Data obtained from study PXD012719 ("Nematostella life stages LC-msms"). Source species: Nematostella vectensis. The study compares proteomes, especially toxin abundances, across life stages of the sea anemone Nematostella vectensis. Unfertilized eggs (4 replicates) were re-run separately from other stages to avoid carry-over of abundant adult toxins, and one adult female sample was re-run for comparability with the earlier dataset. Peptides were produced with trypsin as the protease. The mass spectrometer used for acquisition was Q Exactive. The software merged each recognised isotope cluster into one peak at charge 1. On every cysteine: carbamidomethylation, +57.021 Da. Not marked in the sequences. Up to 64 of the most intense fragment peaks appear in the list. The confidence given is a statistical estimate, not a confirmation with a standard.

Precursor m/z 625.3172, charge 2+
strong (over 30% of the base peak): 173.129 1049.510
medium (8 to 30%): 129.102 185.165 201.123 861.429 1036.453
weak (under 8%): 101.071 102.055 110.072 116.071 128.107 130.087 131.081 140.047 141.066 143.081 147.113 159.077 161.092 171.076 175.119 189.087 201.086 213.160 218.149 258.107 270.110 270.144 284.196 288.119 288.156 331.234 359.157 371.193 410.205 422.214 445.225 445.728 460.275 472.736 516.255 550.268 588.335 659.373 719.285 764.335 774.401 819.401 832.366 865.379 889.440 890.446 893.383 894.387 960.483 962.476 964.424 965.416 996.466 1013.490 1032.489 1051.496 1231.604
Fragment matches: 101.07 imm Q, 102.06 imm E, 129.10 y1-H2O, 130.09 y1-NH3, 147.11 y1, 161.09 int ST-CO, 171.08 int ST-H2O, 173.13 a2, 189.09 int ST, 201.12 b2, 218.15 y2, 258.11 int QE, 270.14 b3-H2O, 288.16 b3, 331.23 y3, 371.19 b4-H2O, 422.21 y8-H2O^2+, 460.28 y4, 472.74 y9-H2O^2+, 516.26 y10-H2O^2+, 588.34 y5, 659.37 y6, 774.40 y7, 861.43 y8, 962.48 y9, 1032.49 b10, 1049.51 y10
Best hit: TVSTSDAQELAK
Confidence in the match: near certain, 99%
Mods: none
Molecular formula: C51H88N14O22
Error: +0.1 ppm
Matched intensity: 70%
Bonds covered: 10 of 11
From protein: small monomeric GTPase (NEMVEDRAFT_v1g247341, A7STP5)